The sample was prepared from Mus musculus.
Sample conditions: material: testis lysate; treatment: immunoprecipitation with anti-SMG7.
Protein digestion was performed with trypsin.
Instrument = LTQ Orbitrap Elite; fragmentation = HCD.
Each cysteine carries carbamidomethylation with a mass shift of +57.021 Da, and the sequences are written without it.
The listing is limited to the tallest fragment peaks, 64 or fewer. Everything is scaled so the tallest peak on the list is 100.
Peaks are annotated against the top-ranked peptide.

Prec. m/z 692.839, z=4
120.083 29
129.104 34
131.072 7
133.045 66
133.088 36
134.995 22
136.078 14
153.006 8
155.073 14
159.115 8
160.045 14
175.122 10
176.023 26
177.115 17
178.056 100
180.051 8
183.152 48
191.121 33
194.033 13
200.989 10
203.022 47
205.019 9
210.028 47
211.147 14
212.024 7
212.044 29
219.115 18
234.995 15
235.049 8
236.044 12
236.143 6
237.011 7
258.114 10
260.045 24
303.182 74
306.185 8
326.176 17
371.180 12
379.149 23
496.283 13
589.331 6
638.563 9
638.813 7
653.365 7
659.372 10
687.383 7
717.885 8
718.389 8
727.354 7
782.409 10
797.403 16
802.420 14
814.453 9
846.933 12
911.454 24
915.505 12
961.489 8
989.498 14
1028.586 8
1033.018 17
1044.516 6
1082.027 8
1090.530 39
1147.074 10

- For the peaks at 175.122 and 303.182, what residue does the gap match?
  It works out to 128.060, which fits glutamine (Q) (residue mass 128.059).

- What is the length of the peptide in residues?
  Residues: 24.

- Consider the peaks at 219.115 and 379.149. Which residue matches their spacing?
  The difference is 160.034, which corresponds to cysteine (C) with carbamidomethylation, residue mass 160.031.

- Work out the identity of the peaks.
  {"y2": 303.182, "imm C(cam)": 133.045, "y19 2+": 1090.530, "a2": 191.121, "imm F": 120.083, "y15 2+": 911.454, "b3": 379.149, "b2": 219.115, "internal PID": 326.176, "y18 2+": 1033.018, "y21 3+": 797.403, "imm Y": 136.078, "y17 2+": 989.498, "y14 2+": 846.933, "internal CPI": 371.180, "y13 2+": 782.409, "y1": 175.122, "y20 2+": 1147.074, "y12 2+ iso1": 718.389, "y19-NH3 2+": 1082.027, "y12 2+": 717.885, "y19 3+": 727.354, "y11 2+": 653.365, "y10 2+": 589.331}

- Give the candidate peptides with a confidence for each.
  AFCPIDSGVEEEEQAKALGYRDQR
Confidence: 0.90

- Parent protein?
  RIKEN cDNA 4930407I10 gene (4930407I10Rik, D3Z5T8), residues 301 to 324.

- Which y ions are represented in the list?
  y1, y2, y10, y11, y12, y13, y14, y15, y17, y18, y19, y20 and y21.

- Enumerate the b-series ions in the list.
  b2 and b3.